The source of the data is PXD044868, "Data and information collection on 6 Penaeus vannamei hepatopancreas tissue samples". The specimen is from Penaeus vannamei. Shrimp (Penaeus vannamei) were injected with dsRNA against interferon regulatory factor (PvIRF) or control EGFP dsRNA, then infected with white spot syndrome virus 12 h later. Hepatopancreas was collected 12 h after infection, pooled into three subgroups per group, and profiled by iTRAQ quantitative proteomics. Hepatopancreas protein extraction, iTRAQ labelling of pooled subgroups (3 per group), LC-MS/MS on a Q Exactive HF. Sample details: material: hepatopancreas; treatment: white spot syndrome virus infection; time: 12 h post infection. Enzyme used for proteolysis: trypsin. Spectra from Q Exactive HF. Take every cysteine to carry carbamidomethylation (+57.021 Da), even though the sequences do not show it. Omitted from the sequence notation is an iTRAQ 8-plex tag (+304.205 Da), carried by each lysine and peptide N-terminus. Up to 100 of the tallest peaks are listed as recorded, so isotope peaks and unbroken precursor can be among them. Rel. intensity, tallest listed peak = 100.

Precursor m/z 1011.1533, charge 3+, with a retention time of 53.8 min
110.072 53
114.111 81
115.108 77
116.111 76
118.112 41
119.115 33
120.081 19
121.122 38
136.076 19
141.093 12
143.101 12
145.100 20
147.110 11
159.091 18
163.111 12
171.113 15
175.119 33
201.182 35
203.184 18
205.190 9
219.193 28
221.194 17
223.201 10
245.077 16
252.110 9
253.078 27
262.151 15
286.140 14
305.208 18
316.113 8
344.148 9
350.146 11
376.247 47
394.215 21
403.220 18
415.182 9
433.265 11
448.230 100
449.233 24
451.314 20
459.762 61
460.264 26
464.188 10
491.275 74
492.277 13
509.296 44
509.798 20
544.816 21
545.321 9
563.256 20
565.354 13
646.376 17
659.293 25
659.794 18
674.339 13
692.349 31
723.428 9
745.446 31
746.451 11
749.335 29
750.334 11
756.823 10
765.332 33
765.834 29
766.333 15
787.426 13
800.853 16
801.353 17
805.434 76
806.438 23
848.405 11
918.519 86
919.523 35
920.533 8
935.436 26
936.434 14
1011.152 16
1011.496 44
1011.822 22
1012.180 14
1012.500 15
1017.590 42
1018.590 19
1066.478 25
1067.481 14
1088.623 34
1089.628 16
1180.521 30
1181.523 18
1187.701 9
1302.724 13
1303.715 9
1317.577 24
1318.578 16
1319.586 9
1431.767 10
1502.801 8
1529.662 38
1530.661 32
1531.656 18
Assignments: 175.119 (y1 +R) | 262.151 (y2 +S) | 448.230 (y3 +W) | 563.256 (y4 +D) | 749.335 (y5 +W) | 848.405 (y6 +V) | 935.436 (y7 +S) | 1066.478 (y8 +M) | 1180.521 (y9 +N) | 1317.577 (y10 +H) | 659.293 (y10++) | 1529.662 (y12 +PD) | 765.332 (y12++) | 800.853 (y13++ +A) | 376.247 (b1 +A) | 491.275 (b2 +D) | 692.349 (b5 +GGS) | 805.434 (b6 +L) | 918.519 (b7 +L) | 1017.590 (b8 +V) | 1088.623 (b9 +A) | 1187.701 (b10 +V) | 1302.724 (b11 +D) | 1431.767 (b12 +E) | 1502.801 (b13 +A) | 756.823 (y12-NH3++) | 674.339 (b5-H2O) | 787.426 (b6-H2O) | 1011.152 (p+++) | 171.113 (VA internal) | 245.077 (DE internal) | 252.110 (HN internal) | 286.140 (AVD internal) | 316.113 (DEA internal) | 350.146 (PDH internal) | 415.182 (AVDE internal) | 464.188 (PDHN internal) | 110.072 (immonium H) | 159.091 (immonium W) | 114.111 (reporter) | 115.108 (reporter) | 116.111 (reporter) | 118.112 (reporter) | 119.115 (reporter) | 121.122 (reporter) | 449.233 (y3 iso1) | 492.277 (b2 iso1) | 659.794 (y10++ iso1) | 750.334 (y5 iso1) | 765.834 (y12++ iso1) | 766.333 (y12++ iso2) | 801.353 (y13++ iso1) | 806.438 (b6 iso1) | 919.523 (b7 iso1) | 920.533 (b7 iso2) | 936.434 (y7 iso1) | 1018.590 (b8 iso1) | 1067.481 (y8 iso1) | 1089.628 (b9 iso1) | 1181.523 (y9 iso1) | 1318.578 (y10 iso1) | 1319.586 (y10 iso2) | 1530.661 (y12 iso1) | 1531.656 (y12 iso2)
Proposed sequence: ADGGSLLVAVDEAPDHNMSVWDWSR [99%]
Chemical formula: C125[13C]7H199N36[15N]O43S | Monoisotopic mass: 3030.4448 Da | Precursor error: -2.2 ppm | Share of listed intensity explained: 71% | Organism: Penaeus vannamei